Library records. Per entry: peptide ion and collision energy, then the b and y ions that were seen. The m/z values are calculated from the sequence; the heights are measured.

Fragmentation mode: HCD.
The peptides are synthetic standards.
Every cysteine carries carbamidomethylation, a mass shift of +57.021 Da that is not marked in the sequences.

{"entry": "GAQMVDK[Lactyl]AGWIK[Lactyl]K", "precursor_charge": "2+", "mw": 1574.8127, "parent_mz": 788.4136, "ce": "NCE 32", "mzs": [1319.703,1188.662,1089.594,974.567,930.435,873.413,774.451,724.384,715.361,703.414,646.392,602.260,487.233,460.313,388.165,347.229,257.124,147.113,129.066], "intensities": [16,31,57,18,2,5,32,25,6,35,17,9,19,35,38,86,100,42,19], "assignment": ["y10","y9","y8","y7","b9","b8","y6","y11(2+)","b12(2+)","y5","y4","b6","b5","y3","b4","y2","b3","y1","b2"]}

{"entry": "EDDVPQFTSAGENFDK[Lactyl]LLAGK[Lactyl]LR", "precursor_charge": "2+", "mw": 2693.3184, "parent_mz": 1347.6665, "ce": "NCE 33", "mzs": [1863.981,1762.933,1675.901,1604.864,1547.843,1418.800,1304.757,1157.689,1118.584,1042.662,842.546,729.462,616.378,545.341,360.104,288.203,175.119], "intensities": [56,71,75,86,24,64,38,36,41,88,33,40,100,84,55,37,66], "assignment": ["y16","y15","y14","y13","y12","y11","y10","y9","y19(2+)","y8","y7","y6","y5","y4","b3","y2","y1"]}

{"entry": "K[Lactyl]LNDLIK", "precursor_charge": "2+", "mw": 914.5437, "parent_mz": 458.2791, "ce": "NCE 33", "mzs": [715.435,656.361,602.351,543.277,488.308,428.250,373.281,314.207,260.197,147.113], "intensities": [87,13,100,65,13,31,23,41,45,82], "assignment": ["y6","b5","y5","b4","y4","b3","y3","b2","y2","y1"]}

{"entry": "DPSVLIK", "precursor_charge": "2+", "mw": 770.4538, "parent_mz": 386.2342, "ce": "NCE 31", "mzs": [656.434,625.356,559.381,512.271,472.349,399.187,373.281,328.721,300.119,280.194,260.197,236.678,213.087,147.113], "intensities": [12,3,92,9,22,5,44,100,11,1,55,1,34,88], "assignment": ["y6","b6","y5","b5","y4","b4","y3","y6(2+)","b3","y5(2+)","y2","y4(2+)","b2","y1"]}

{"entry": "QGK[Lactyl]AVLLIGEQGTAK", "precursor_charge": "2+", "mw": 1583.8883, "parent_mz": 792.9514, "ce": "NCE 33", "mzs": [1199.699,1029.594,457.241,386.203,319.198,218.150,186.087,147.113], "intensities": [100,55,18,29,8,50,14,48], "assignment": ["y12","y10","b4","b3","y3","y2","b2","y1"]}